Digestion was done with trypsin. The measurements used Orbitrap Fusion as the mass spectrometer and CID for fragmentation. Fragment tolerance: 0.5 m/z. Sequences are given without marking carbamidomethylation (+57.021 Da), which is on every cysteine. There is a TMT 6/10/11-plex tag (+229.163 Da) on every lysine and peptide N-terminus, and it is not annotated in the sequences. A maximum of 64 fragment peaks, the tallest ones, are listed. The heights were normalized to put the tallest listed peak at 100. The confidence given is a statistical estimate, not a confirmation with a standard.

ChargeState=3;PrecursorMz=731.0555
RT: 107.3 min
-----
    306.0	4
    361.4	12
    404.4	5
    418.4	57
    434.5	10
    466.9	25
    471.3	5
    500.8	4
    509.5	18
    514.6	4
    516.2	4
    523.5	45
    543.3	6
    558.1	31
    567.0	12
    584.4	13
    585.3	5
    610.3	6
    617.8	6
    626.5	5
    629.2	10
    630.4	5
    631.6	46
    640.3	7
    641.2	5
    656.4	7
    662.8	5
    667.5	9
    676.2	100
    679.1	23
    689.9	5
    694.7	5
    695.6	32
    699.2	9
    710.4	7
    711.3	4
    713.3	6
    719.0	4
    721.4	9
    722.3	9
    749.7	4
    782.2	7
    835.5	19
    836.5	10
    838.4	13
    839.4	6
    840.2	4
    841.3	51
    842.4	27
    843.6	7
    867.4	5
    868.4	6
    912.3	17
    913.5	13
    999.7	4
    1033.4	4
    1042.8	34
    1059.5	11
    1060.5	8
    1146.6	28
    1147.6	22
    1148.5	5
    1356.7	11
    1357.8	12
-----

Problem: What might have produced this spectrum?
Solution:
1. QLLHNPISFAPDYYQR - 0.99

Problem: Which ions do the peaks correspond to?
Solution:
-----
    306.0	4 none
    361.4	12 b4 2+
    404.4	5 none
    418.4	57 b5 2+
    434.5	10 none
    466.9	25 b6 2+
    471.3	5 b2
    500.8	4 none
    509.5	18 none
    514.6	4 none
    516.2	4 none
    523.5	45 b7 2+
    543.3	6 none
    558.1	31 b8-H2O 2+
    567.0	12 b8 2+
    584.4	13 b3
    585.3	5 b3 M+1
    610.3	6 none
    617.8	6 none
    626.5	5 none
    629.2	10 y4
    630.4	5 none
    631.6	46 b9-H2O 2+
    640.3	7 b9 2+
    641.2	5 none
    656.4	7 none
    662.8	5 none
    667.5	9 none
    676.2	100 b10 2+
    679.1	23 y11 2+
    689.9	5 none
    694.7	5 none
    695.6	32 none
    699.2	9 none
    710.4	7 none
    711.3	4 none
    713.3	6 none
    719.0	4 none
    721.4	9 b4
    722.3	9 none
    749.7	4 none
    782.2	7 b12 2+
    835.5	19 b5
    836.5	10 b5 M+1
    838.4	13 none
    839.4	6 none
    840.2	4 none
    841.3	51 y6
    842.4	27 y6 M+1
    843.6	7 none
    867.4	5 none
    868.4	6 none
    912.3	17 none
    913.5	13 none
    999.7	4 none
    1033.4	4 none
    1042.8	34 none
    1059.5	11 y8
    1060.5	8 y8 M+1
    1146.6	28 y9
    1147.6	22 y9 M+1
    1148.5	5 none
    1356.7	11 y11
    1357.8	12 none
-----